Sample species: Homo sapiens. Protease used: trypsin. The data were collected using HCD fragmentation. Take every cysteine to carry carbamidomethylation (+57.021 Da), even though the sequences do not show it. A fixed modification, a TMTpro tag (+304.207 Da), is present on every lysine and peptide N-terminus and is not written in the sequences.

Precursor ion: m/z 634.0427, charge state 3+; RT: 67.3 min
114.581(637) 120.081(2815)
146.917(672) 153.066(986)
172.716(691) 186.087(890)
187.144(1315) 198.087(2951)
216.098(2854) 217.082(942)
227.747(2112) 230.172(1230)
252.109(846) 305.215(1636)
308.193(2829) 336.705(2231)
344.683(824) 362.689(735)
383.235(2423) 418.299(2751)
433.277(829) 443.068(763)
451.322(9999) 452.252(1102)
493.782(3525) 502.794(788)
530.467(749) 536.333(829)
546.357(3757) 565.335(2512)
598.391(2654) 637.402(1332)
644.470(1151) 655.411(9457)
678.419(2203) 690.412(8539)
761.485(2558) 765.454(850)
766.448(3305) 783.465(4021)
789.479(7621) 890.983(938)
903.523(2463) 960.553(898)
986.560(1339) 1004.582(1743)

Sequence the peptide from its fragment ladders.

Since the precursor at m/z 634.0427 has charge 3+, its neutral mass is 1899.106 Da.

The y ions, taken from the C-terminus, build up from water plus a proton (19.018):
y1 451.322: +432.304 = K(+304.21)
y2 598.391: +147.069 = F
y3 655.411: +57.020 = G
y4 783.465: +128.054 = Q
From the final y ion to the full peptide (MH+): 1116.65 = residues not identified by this step

b series, N-terminal residue first, counted from a proton (1.007):
b1 418.299: +417.292 = L/I with the terminal +304.21
b2 546.357: +128.058 = Q
b4 690.412: +144.055 = tentatively G + S, order unknown
b5 789.479: +99.067 = V
b6 903.523: +114.044 = N

Joining the ladders at b 903.523 and y 783.465: 214.13 = tentatively L/I + T, order unknown

Result: LQ[144.055]VN[214.13]QGFK, incomplete where a mass is shown. Read L as L or I.

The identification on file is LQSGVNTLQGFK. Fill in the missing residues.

144.055: SG, 144.053 by calculation
214.13: TL, 214.132 by calculation
Total: 1899.107 Da calculated, 1899.106 Da from the precursor.

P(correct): 0.99
Fragment ions: 120.081 imm(F); 186.087 internal QG; 198.087 internal QS-H2O; 216.098 internal QS; 305.215 tag ion; 418.299 b_1; 451.322 y_1; 546.357 b_2; 598.391 y_2; 637.402 y_3-H2O; 655.411 y_3; 690.412 b_4; 761.485 a_5; 765.454 y_4-H2O; 766.448 y_4-NH3; 783.465 y_4; 789.479 b_5; 903.523 b_6; 986.560 b_7-H2O